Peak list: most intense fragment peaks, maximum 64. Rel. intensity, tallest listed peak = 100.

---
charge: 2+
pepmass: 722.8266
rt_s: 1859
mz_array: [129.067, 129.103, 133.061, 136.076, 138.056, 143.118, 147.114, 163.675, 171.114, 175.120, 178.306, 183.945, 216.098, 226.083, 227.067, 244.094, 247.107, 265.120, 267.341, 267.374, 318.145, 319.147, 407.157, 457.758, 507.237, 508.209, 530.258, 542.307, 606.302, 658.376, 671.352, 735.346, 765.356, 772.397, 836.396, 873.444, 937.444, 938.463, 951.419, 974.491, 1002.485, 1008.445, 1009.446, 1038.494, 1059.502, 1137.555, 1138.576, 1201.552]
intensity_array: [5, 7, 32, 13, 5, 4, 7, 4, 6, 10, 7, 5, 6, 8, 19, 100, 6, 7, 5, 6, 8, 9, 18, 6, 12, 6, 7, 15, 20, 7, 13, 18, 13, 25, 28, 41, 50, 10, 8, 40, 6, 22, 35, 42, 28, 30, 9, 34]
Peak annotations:
| m/z | ion |
|---|---|
| 175.12 | y(1) +R |
| 507.24 | y(4) +NM[Oxidation]A |
| 606.30 | y(5) +V |
| 735.35 | y(6) +E |
| 836.40 | y(7) +T |
| 937.44 | y(8) +T |
| 1038.49 | y(9) +T |
| 1201.55 | y(10) +Y |
| 244.09 | b(2) +DQ |
| 407.16 | b(3) +Y |
| 508.21 | b(4) +T |
| 542.31 | y(5)-CH4SO |
| 671.35 | y(6)-CH4SO |
| 772.40 | y(7)-CH4SO |
| 873.44 | y(8)-CH4SO |
| 974.49 | y(9)-CH4SO |
| 1137.56 | y(10)-CH4SO |
| 226.08 | b(2)-H2O |
| 227.07 | b(2)-NH3 |
| 216.10 | a(2) |
| 247.11 | int YT-H2O |
| 265.12 | int YT |
| 136.08 | Y immonium |
Candidates, best first:
- DQYTTTEVNM[Oxidation]AR (0.99)
Modified residues: oxidation on M10
Elemental formula: C58H93N17O24S
Monoisotopic mass: 1443.6300 Da
Bonds covered: 8 of 11
Observed mass: 1443.639 Da

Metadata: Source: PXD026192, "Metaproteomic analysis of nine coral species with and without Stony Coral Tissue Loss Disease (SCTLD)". Recorded for this sample: organism: Diploria labyrinthiformis; material: coral nubbin (tissue with skeleton). The sample was digested using trypsin. Spectra were acquired on Orbitrap Fusion Lumos.